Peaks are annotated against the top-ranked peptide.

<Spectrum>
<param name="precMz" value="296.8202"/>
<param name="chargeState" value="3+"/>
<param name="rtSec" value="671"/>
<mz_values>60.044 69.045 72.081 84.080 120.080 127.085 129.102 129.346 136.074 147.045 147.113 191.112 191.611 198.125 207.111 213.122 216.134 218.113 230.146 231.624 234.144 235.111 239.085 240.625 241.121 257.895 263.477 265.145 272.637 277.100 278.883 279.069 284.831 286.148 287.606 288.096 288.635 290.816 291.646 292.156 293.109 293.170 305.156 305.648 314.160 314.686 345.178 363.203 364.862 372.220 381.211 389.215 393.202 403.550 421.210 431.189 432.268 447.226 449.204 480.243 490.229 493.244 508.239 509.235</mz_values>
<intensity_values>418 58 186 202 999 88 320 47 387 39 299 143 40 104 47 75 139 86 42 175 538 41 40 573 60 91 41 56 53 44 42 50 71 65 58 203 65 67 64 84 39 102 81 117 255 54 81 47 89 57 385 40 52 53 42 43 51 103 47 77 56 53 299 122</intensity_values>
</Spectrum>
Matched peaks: 147.113: y1 | 234.144: y2 | 381.211: y3 | 191.112: y3++ | 272.637: y4++ | 216.134: b2 | 345.178: b3 | 508.239: b4 | 129.102: y1-H2O | 363.203: y3-H2O | 198.125: b2-H2O | 490.229: b4-H2O | 60.044: a1 | 480.243: a4 | 290.816: parent-H2O+++ | 421.210: int. KEY | 84.080: Imm-K-NH3 | 120.080: Imm-F | 136.074: Imm-Y
Suggested sequence: SKEYFSK 0.98
Modified residues: none
Explained intensity: 54%
Bond coverage: 5 of 6
Measured neutral mass: 887.439 Da
Order not shown by the fragments: S1-K2

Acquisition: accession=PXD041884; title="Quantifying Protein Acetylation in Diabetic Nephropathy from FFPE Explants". Organism of origin: Homo sapiens. Sample details: material: kidney explant tissue (formalin-fixed paraffin-embedded); clinical group: non-diabetic control. Digestion: trypsin. Acquisition: CID on 6550 iFunnel Q-TOF LC/MS.